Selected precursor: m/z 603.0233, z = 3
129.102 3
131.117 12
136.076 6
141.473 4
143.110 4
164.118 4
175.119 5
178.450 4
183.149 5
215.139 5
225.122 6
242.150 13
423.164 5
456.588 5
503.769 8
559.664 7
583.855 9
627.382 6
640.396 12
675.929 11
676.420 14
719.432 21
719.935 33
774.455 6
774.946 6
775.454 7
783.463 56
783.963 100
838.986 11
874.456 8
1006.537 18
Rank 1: LQQSALAK(+42.05)QQALAAAPR, less likely, 35% / none of these, more likely than not, 65%
Observed mass: 1806.048 Da
Peak identities: 175.119 is y1; 583.855 is y11(2+); 640.396 is y12(2+); 719.432 is y14(2+); 783.463 is y15(2+); 242.150 is b2; 774.455 is y15-H2O(2+); 774.946 is y15-NH3(2+); 225.122 is b2-NH3; 719.935 is y14(2+) iso1; 775.454 is y15-NH3(2+) iso1; 783.963 is y15(2+) iso1

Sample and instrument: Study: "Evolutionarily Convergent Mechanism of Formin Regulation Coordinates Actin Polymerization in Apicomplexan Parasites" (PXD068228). Sampled organism(s): Toxoplasma gondii ME49. Sample conditions: strain: ME49; extract: in-gel tryptic digest. The digest was prepared with trypsin. These spectra were measured on Orbitrap Eclipse.